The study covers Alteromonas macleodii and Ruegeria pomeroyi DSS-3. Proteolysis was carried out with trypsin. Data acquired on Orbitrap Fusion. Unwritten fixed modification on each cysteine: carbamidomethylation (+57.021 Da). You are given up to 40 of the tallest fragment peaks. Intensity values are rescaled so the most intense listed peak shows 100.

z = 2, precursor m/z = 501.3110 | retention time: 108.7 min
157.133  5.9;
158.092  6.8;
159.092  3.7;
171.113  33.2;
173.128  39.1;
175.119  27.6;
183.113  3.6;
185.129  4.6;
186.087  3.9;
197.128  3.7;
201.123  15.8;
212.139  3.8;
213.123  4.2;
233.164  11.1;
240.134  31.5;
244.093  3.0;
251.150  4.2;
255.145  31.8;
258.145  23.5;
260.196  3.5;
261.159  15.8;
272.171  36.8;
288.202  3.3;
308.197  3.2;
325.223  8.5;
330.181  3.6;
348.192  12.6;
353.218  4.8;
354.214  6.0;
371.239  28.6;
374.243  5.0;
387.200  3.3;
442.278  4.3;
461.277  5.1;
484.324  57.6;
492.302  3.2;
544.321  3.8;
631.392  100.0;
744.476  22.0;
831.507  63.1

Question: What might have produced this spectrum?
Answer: GISLFLVPR 99%

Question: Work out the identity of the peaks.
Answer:
| m/z | ion |
|---|---|
| 175.119 | y1 +R |
| 272.171 | y2 +P |
| 371.239 | y3 +V |
| 484.324 | y4 +L |
| 744.476 | y6 +LF |
| 831.507 | y7 +S |
| 171.113 | b2 +GI |
| 258.145 | b3 +S |
| 158.092 | y1-17 |
| 255.145 | y2-17 |
| 354.214 | y3-17 |
| 240.134 | b3-18 |
| 353.218 | b4-18 |
| 492.302 | parent-18^2 |
| 173.128 | int(IS-28) |
| 183.113 | int(IS-18) |
| 197.128 | int(VP) |
| 201.123 | int(IS) |
| 233.164 | int(LF-28) |
| 261.159 | int(LF) |
| 330.181 | int(SLF-18) |
| 348.192 | int(SLF) |
| 374.243 | int(LFL) |
| 461.277 | int(ISLF) |

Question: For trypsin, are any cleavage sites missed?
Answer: No missed sites.

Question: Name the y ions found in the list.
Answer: y1, y2, y3, y4, y6 and y7.

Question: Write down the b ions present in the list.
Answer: b2 and b3.